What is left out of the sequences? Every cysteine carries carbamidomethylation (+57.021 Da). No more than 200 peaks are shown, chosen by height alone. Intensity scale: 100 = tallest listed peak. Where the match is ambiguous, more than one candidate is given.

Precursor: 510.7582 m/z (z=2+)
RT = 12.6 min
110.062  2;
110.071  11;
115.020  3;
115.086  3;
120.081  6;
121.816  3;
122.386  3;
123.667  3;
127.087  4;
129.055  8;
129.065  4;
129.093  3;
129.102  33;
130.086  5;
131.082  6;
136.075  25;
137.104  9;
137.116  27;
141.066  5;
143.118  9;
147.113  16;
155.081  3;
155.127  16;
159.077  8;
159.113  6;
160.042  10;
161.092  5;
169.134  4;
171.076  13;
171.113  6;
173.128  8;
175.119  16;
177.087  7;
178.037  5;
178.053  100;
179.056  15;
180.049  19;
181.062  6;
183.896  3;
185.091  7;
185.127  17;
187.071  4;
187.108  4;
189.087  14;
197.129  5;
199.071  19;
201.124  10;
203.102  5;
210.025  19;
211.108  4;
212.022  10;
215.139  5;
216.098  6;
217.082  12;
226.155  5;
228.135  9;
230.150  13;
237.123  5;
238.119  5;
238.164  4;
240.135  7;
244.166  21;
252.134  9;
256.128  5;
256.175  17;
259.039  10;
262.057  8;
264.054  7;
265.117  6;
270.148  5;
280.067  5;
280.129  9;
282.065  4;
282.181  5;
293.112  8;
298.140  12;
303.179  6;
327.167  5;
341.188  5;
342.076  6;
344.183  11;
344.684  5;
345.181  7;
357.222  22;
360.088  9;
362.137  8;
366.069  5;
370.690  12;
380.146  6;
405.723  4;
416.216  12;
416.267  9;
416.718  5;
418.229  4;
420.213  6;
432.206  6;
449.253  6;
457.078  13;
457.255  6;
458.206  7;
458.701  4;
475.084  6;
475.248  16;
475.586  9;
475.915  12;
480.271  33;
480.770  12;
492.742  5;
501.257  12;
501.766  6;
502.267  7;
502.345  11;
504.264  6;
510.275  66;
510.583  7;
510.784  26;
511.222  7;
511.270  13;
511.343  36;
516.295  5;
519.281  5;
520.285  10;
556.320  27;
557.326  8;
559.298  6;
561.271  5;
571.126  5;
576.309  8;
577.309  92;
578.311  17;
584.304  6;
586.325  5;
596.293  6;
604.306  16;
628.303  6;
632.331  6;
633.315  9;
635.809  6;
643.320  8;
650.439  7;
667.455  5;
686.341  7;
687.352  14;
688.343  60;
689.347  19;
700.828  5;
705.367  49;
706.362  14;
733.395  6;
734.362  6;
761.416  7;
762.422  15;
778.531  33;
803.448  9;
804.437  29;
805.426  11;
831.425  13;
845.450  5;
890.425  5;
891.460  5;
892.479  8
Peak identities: 155.127 (y1 +K[Label:13C(6)15N(2)]), 256.175 (y2 +T), 357.222 (y3 +T), 520.285 (y4 +Y), 577.309 (y5 +G), 705.367 (y6 +Q), 804.437 (y7 +V), 891.460 (y8 +S), 217.082 (b2 +ES), 137.116 (y1-H2O), 238.164 (y2-H2O), 252.134 (y4-NH3²⁺), 559.298 (y5-H2O), 687.352 (y6-H2O), 688.343 (y6-NH3), 344.183 (y6-H2O²⁺), 199.071 (b2-H2O), 298.140 (b3-H2O), 189.087 (a2), 136.075 (imm(Y)), 344.684 (y6-H2O²⁺ M+1), 578.311 (y5 M+1), 689.347 (y6-NH3 M+1)
Candidate sequences:
1) ESVQGYTTK[Label:13C(6)15N(2)] [very strong]
Mass error: +0.4 ppm | Intensity explained: 27% | Bonds covered: 8 of 8 | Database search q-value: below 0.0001 | From protein: Ubiquitin carboxyl-terminal hydrolase 10 (USP10, Q14694) | Observed mass: 1019.502 Da

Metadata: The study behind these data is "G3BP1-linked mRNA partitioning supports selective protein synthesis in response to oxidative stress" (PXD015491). Biological source: Homo sapiens. Sample details: strain: PC-3; material: cells; extract: streptavidin pull-down of APEX-biotinylated proteins; silac mix: light empty-vector APEX control and heavy APEX-G3BP1. Proteolysis: trypsin. Fragmentation by HCD; spectra measured on Orbitrap Fusion Lumos.